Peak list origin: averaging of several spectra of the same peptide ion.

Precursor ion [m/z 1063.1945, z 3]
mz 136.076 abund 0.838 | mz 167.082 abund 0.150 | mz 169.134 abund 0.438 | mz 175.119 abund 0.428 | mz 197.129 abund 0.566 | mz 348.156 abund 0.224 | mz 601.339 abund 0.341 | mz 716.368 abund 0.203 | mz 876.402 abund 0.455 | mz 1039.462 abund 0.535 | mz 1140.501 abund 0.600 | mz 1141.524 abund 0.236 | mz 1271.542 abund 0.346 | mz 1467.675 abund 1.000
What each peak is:
* 175.119 = y1 +R
* 601.339 = y5
* 716.368 = y6 +D
* 876.402 = y7 +C(+57.02)
* 1039.462 = y8 +Y
* 1140.501 = y9 +T
* 1271.542 = y10 +M
* 1467.675 = y12 +PV
* 169.134 = PV-CO internal
* 197.129 = PV internal
* 348.156 = PSY internal
* 136.076 = immonium Y
Top candidate: ELEGYLLTLDIPSYLPVMTYC(+57.02)DNQALR
Confidence in the match: highly likely, 90%
Lower-ranked matches: -
PTMs: carbamidomethylation on C21; Molecular formula: C143H223N33O45S2; Taxon: Escherichia coli; Order taken from the database: E1-L15, P16-V17, N23-L26

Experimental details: In terms of species, the sample is from Escherichia coli. Fragmentation by HCD.